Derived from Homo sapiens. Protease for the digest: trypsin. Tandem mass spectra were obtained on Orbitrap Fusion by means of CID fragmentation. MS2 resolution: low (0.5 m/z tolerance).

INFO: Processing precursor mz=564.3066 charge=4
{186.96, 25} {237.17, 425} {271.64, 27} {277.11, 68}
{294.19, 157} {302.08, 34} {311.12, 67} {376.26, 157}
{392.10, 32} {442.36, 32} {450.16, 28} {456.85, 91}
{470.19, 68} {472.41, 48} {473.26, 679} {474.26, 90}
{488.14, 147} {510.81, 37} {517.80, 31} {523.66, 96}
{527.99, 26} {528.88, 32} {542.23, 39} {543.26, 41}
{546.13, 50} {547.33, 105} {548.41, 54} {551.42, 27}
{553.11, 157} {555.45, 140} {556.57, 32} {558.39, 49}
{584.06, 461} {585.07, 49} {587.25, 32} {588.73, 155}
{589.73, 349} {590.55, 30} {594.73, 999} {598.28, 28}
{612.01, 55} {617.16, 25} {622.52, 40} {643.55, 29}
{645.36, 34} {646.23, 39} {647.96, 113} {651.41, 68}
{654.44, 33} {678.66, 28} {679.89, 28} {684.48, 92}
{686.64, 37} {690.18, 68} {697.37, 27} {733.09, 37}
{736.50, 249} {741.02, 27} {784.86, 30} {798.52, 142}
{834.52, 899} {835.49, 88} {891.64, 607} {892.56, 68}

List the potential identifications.
GEDSVPDTVHHVVVPVNPK(+229.16)
How sure: near certain, 99%

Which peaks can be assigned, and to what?
594.73 = b17³⁺; 834.52 = b16²⁺; 473.26 = y2; 891.64 = b17²⁺; 237.17 = y2²⁺; 589.73 = y14³⁺; 736.50 = b14²⁺; 376.26 = y1; 294.19 = y3²⁺; 488.14 = b5; 523.66 = b15³⁺; 474.26 = y2 isotope; 470.19 = b5-H2O; 302.08 = b3; 587.25 = y3; 784.86 = b15²⁺; 186.96 = b2

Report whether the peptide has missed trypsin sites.
The peptide contains none.